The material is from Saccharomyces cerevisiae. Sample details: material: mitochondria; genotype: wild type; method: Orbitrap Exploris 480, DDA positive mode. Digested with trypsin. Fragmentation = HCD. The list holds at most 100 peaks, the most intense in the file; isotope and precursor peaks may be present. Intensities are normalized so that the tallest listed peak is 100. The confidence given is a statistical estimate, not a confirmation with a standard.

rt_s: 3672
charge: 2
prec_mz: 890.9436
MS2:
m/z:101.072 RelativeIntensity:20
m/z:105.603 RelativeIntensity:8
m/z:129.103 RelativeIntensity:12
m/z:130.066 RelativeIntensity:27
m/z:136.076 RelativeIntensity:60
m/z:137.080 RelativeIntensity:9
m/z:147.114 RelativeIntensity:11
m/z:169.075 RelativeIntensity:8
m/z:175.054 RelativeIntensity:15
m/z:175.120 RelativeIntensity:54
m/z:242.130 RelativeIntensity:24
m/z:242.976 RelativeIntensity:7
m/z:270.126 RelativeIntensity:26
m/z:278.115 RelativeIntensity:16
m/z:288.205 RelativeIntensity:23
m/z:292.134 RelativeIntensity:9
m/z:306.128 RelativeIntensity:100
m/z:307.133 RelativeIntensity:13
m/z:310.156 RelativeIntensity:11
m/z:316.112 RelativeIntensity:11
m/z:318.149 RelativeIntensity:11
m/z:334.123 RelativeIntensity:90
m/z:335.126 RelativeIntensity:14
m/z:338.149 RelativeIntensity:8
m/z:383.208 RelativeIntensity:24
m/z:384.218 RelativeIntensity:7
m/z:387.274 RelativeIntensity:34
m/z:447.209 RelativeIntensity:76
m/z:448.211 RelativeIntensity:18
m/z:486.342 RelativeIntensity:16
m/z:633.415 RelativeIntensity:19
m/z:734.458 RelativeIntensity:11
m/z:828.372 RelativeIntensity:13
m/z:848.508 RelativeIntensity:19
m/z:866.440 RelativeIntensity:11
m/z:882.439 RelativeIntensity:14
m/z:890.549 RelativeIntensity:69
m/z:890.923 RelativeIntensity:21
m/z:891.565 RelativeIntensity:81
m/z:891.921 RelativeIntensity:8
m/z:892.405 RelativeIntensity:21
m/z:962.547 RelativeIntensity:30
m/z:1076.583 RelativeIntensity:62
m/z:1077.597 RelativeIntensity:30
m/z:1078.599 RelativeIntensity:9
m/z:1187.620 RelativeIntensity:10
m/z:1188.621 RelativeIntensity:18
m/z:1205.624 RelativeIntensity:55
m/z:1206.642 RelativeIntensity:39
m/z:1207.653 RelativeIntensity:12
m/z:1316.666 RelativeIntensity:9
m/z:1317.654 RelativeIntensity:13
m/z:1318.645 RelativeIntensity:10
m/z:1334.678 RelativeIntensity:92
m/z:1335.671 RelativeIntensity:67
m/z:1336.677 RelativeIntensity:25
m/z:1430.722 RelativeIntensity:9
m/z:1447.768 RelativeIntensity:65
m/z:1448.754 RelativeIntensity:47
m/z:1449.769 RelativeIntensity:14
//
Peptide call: M(+15.99)WLEENNNTFVVIR
Est. probability: 99%
Calculated monoisotopic mass: 1779.8614 Da
Error: +6.3 ppm
Matched intensity: 61%
Cleavages seen: 12 of 13
Species: Saccharomyces cerevisiae
Measured neutral mass: 1779.873 Da
Fragment matches:
  175.120 y1
  288.205 y2
  387.274 y3
  486.342 y4
  633.415 y5
  734.458 y6
  848.508 y7
  962.547 y8
  1076.583 y9
  1205.624 y10
  1334.678 y11
  1447.768 y12
  334.123 b2
  447.209 b3
  1187.620 y10-H2O
  1188.621 y10-NH3
  1316.666 y11-H2O
  1317.654 y11-NH3
  1430.722 y12-NH3
  270.126 b2-CH4SO
  316.112 b2-H2O
  383.208 b3-CH4SO
  306.128 a2
  882.439 parent-NH3++
  307.133 a2 iso1
  335.126 b2 iso1
  448.211 b3 iso1
  1335.671 y11 iso1
  1336.677 y11 iso2